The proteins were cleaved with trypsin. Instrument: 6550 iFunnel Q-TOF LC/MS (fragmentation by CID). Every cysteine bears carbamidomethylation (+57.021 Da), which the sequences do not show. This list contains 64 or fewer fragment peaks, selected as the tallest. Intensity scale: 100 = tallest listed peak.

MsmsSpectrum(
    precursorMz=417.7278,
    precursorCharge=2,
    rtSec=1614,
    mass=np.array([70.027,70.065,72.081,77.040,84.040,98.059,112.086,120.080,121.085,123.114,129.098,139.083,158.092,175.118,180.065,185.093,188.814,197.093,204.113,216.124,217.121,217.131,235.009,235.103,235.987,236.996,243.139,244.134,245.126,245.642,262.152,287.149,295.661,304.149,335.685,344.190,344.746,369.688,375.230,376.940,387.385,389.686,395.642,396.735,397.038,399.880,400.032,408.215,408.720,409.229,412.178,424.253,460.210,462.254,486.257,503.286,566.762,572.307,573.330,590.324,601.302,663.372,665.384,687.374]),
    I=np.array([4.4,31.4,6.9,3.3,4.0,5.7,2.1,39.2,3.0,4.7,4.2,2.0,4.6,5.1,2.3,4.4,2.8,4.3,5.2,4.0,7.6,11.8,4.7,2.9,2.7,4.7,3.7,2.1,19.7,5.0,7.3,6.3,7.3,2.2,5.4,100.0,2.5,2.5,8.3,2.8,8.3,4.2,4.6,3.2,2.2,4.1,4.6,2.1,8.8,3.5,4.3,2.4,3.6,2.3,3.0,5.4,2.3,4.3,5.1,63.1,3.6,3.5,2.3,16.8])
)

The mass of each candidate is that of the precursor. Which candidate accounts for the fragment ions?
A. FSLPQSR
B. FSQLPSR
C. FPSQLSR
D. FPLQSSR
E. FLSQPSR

Answer: C
The b and y ion matches total 6 for A, 5 for B, 10 for C, 7 for D and 5 for E.

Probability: 0.99
Fragment assignments: immonium P (70.065), immonium R-NH3 (112.086), immonium F (120.080), immonium F M+1 (121.085), y1-NH3 (158.092), y1 (175.118), a2 (217.131), y4-H2O^2+ (243.139), y2-H2O (244.134), b2 (245.126), y2 (262.152), y5-NH3^2+ (287.149), y5^2+ (295.661), y6-NH3^2+ (335.685), y6^2+ (344.190), y3 (375.230), p-H2O^2+ (408.720), b4 (460.210), y4-NH3 (486.257), y4 (503.286), y5-H2O (572.307), y5 (590.324), y6 (687.374)